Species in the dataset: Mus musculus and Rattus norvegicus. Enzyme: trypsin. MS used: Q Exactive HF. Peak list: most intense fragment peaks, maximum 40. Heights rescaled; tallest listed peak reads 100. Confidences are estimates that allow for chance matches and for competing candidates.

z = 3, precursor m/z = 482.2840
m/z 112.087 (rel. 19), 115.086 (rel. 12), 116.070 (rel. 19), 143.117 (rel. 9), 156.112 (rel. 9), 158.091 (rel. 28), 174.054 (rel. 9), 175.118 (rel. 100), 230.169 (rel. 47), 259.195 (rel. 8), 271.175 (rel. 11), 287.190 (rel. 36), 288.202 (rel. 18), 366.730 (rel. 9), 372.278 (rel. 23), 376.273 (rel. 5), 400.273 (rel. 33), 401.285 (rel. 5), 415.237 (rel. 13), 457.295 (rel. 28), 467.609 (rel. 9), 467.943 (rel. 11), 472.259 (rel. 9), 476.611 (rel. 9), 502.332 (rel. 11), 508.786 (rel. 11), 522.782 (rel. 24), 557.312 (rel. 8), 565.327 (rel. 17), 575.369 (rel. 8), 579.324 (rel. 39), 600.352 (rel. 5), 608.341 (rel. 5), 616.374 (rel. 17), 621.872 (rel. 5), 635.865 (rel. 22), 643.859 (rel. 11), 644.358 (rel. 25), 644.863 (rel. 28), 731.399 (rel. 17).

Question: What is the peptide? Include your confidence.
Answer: [TMT6plex]-GLGTRDNTLIR (secure)

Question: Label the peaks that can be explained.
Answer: 175.118 is y1, 230.169 is tag ion, 579.324 is b9^2, 287.190 is b1, 400.273 is b2, 158.091 is y1-17, 457.295 is b3, 522.782 is b8^2, 372.278 is a2, 635.865 is b10^2, 112.087 is immonium R-17, 288.202 is y2, 731.399 is y6, 616.374 is y5, 415.237 is b6^2, 271.175 is y2-17, 502.332 is y4, 476.611 is parent-17^3, 472.259 is b7^2, 259.195 is a1, 401.285 is y3

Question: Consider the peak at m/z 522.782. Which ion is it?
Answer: m/z 522.782 is b8^2: the first 8 residues (GLGTRDNT), charge 2+.